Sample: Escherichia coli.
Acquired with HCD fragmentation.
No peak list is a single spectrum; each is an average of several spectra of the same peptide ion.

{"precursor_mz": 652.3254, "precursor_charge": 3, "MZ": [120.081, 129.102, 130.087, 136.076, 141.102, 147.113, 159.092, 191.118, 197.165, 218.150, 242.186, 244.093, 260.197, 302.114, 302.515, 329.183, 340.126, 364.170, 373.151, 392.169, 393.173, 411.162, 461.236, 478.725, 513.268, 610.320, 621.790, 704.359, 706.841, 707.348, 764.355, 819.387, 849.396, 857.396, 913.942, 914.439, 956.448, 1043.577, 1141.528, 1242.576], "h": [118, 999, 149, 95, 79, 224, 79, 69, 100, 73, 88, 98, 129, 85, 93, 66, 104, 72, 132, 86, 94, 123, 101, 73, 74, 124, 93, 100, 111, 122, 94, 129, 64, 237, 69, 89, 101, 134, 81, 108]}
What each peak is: y1 +K (147.11); y2 +A (218.15); y4 +DQ (461.24); y6 +KD (704.36); y7 +D (819.39); y8 +H (956.45); y8²⁺ (478.73); y10 +GQ (1141.53); y11 +T (1242.58); y11²⁺ (621.79); y13²⁺ +AV (706.84); y14²⁺ +D (764.36); y15²⁺ +W (857.40); y16²⁺ +L (913.94); b2 +KL (242.19); y1-H2O (129.10); y1-NH3 (130.09); y3-NH3 (329.18); int(WDA) (373.15); immonium W (159.09); y13²⁺ iso1 (707.35); y16²⁺ iso1 (914.44)
Proposed peptide: KLWDAVTGQHDKDDQAK (0.99)
Cleavages seen: 12 of 16 | Species: Escherichia coli